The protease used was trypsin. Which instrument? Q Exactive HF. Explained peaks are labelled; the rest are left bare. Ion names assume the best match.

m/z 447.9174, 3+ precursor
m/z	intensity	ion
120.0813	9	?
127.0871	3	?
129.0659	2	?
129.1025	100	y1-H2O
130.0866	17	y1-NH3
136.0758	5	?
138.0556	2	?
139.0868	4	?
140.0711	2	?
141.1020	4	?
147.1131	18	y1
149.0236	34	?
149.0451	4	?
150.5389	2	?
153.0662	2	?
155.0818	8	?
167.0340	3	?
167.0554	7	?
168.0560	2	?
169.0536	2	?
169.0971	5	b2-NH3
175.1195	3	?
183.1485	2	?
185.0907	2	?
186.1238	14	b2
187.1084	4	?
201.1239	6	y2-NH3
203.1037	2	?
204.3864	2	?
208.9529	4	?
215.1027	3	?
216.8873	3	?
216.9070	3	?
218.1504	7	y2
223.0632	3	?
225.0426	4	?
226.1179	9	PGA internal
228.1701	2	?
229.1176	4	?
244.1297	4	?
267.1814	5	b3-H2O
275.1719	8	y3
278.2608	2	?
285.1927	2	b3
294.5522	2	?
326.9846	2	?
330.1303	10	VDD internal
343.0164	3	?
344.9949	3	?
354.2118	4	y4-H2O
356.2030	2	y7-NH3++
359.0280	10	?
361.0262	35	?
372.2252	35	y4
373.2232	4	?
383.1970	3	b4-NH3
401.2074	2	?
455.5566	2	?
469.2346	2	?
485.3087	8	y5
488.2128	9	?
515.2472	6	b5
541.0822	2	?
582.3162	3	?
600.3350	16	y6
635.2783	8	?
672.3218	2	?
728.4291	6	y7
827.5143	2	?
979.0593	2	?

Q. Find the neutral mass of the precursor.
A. 1340.730 Da, obtained as 3 × (m/z − 1.00728).

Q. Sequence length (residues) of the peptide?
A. Its length is 13 residues.

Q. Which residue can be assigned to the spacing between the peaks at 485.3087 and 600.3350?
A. The match is aspartate (D): gap 115.0263, residue mass 115.0269.

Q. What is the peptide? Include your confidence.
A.
  GKVDDVKDLPGAK: almost certain, 99%

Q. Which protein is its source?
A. 26S proteasome regulatory subunit RPN1 (Aud_005717, A0A8E0QQP3, Aspergillus udagawae), residues 16 to 28; number of other genes with the same peptide: 4.

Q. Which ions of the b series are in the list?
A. b2, b3 and b5.

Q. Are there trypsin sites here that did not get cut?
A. The peptide has 2, after K2 and K7.

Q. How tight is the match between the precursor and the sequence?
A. Since the calculated m/z is 447.9173, the error works out to +0.3 ppm.